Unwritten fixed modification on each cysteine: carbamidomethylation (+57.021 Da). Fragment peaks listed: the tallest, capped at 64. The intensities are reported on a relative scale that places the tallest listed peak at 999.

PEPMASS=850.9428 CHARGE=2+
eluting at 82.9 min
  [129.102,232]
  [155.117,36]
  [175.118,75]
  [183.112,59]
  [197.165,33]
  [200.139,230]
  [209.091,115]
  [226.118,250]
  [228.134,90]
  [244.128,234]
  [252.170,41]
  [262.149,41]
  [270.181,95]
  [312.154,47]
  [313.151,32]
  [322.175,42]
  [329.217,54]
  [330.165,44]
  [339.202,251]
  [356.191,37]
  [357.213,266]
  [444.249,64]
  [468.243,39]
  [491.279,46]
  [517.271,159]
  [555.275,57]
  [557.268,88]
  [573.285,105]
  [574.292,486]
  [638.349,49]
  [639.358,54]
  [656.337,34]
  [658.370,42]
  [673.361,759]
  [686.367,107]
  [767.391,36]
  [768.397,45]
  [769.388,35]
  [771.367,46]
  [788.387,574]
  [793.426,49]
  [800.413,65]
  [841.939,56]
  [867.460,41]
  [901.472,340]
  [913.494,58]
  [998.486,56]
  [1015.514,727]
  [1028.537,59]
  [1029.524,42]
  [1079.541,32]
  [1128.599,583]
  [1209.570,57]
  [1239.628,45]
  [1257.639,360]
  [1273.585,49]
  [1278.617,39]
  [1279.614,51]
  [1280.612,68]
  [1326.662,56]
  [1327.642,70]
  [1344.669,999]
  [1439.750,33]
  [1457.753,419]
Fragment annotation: y13 at 1344.669, y7 at 673.361, y10 at 1015.514, y11 at 1128.599, y8 at 788.387, y6 at 574.292, y14 at 1457.753, y12 at 1257.639, y9 at 901.472, b3 at 357.213, b3-H2O at 339.202, b2-H2O at 226.118, b2 at 244.128, y5 at 517.271, b6 at 686.367, b5 at 573.285, y6-NH3 at 557.268, y1 at 175.118, y13-NH3 at 1327.642, b7 at 800.413, b4 at 444.249, b8 at 913.494, b5-H2O at 555.275, y10-NH3 at 998.486, y13-H2O at 1326.662, precursor-H2O²⁺ at 841.939, a3 at 329.217, y15²⁺ at 793.426, internal LSE-H2O at 312.154, y8-NH3 at 771.367, y12-H2O at 1239.628, internal LSE at 330.165, y2 at 262.149, y7-NH3 at 656.337, internal GPSA at 313.151
Best hit: DKLSELNIDVGPSASR 99%
PTMs: none
Mass error: -1.8 ppm
Bonds covered: 13 of 15
Precursor neutral mass: 1699.871 Da
Order not shown by the fragments: P12-A14
Probably co-isolated: NIQAEEM(+15.99)VEFSSGLK/2 at m/z 849.41, with b2 at 228.134, b3 at 356.191, y5 at 491.279, y6 at 638.349, y7 at 767.391

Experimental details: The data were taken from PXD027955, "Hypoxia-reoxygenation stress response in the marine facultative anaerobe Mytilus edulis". Taxon: Mytilus edulis. Experimental condition: material: digestive gland mitochondria; extract: phosphoprotein enrichment; treatment: normoxic control. Protein digestion was performed with trypsin. Instrument | Q Exactive.